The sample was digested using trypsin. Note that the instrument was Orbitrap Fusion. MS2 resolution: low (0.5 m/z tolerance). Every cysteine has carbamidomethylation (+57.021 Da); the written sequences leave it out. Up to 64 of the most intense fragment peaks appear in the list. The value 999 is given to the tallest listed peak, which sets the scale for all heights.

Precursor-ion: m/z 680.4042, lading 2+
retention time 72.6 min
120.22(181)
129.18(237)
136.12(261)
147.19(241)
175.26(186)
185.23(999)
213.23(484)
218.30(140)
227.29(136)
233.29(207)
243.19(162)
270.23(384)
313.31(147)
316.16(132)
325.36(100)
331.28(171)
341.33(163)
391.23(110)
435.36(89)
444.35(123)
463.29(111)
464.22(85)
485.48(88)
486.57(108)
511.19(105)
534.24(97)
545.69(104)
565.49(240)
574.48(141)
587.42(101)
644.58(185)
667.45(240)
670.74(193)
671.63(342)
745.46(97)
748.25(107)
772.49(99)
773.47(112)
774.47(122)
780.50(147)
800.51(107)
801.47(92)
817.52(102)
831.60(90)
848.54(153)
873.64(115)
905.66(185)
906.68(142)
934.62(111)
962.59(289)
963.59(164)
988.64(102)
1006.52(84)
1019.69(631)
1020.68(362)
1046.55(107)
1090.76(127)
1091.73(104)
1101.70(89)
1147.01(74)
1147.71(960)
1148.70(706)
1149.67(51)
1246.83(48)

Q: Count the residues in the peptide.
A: A total of 15 residues.

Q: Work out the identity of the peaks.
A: 120.22 immonium F; 129.18 y1-H2O; 147.19 y1; 185.23 a2; 213.23 b2; 218.30 y2; 270.23 b3; 313.31 a4 or y3-H2O; 331.28 y3; 341.33 b4; 444.35 y4; 574.48 y13++; 644.58 y6; 671.63 prec-H2O++; 831.60 y8-NH3; 848.54 y8; 905.66 y9; 962.59 y10; 963.59 y10 iso1; 1019.69 y11; 1020.68 y11 iso1; 1090.76 y12; 1091.73 y12 iso1; 1147.71 y13; 1148.70 y13 iso1; 1246.83 y14

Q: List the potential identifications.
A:
1. LVGAGGGGFSLILAK, almost certain, 99%

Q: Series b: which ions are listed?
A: b2, b3 and b4.

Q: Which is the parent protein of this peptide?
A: Bifunctional fucokinase/GDP-fucose pyrophosphorylase (FKGP, Q9LNJ9), residues 1012 to 1026 (not unique: other genes encoding it, 3).

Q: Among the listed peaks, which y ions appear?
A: y1, y2, y3, y4, y6, y8, y9, y10, y11, y12, y13 and y14.

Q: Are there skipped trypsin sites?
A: Missed sites: 0.